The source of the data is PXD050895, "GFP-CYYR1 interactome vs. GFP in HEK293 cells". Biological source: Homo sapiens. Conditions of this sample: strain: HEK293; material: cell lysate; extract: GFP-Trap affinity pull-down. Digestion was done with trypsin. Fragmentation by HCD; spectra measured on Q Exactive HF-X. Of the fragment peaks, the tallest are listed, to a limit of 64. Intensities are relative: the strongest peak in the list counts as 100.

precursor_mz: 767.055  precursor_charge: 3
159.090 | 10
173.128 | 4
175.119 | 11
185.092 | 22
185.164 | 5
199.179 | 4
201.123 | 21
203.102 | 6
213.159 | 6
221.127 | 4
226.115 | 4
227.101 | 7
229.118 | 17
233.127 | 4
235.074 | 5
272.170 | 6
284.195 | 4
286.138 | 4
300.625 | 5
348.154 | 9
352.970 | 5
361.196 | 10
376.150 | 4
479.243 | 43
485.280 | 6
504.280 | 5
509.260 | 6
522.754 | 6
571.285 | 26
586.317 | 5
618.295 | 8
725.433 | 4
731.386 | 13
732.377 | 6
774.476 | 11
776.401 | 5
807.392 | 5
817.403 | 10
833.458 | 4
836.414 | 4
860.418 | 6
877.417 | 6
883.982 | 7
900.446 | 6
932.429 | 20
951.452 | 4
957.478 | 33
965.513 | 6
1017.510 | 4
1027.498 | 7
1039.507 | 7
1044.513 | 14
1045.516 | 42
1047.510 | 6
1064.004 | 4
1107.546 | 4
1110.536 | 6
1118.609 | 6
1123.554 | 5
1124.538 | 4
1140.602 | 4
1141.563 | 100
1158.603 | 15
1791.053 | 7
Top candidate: VEGSSKESAGLIPSPELQEWR (prob. 0.99)
Modifications: none | Formula: C100H159N27O35 | Monoisotopic mass: 2298.1492 Da | Matched intensity: 68% | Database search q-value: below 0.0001 | Species: Homo sapiens | Order not shown by the fragments: V1-E2, S4-G10, Q18-E19
Assignments: 175.119 [y1 +R]; 361.196 [y2 +W]; 618.295 [y4 +QE]; 731.386 [y5 +L]; 860.418 [y6 +E]; 957.478 [y7 +P]; 479.243 [y7++]; 1044.513 [y8 +S]; 522.754 [y8++]; 1141.563 [y9 +P]; 571.285 [y9++]; 229.118 [b2 +VE]; 286.138 [b3 +G]; 932.429 [b10]; 1045.516 [b11 +L]; 1158.603 [b12 +I]; 1123.554 [y9-H2O]; 1124.538 [y9-NH3]; 1027.498 [b11-H2O]; 1140.602 [b12-H2O]; 201.123 [a2]; 185.092 [PS internal]; 227.101 [PE internal]; 284.195 [GLI internal]; 159.090 [W immonium]